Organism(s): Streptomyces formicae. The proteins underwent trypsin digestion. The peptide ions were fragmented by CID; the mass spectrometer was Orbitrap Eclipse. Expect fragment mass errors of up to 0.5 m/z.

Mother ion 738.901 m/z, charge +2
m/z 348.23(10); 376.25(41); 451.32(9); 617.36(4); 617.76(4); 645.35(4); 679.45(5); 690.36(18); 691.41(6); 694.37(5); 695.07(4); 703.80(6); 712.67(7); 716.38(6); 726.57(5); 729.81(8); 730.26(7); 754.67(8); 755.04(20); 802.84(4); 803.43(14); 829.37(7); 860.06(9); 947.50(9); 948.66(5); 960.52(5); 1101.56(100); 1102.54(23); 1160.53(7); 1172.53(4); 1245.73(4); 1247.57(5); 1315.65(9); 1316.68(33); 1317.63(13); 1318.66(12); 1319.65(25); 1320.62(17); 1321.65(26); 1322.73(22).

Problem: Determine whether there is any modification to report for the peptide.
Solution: Yes. On the peptide: a TMTpro tag on the N-terminus.

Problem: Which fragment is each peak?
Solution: a1 = 348.23; b1 = 376.25; b4 = 716.38; prec-H2O²⁺ = 729.81; b5 = 829.37; y8 = 947.50; y8 13C = 948.66; b6 = 960.52; y10 = 1101.56; y10 13C = 1102.54; b8 = 1160.53

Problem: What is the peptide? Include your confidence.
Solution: (+304.21)-APGWIMAEAAR
Match confidence: 99%

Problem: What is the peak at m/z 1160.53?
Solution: The peak at m/z 1160.53 is b8: the first 8 residues (APGWIMAE), charge 1+.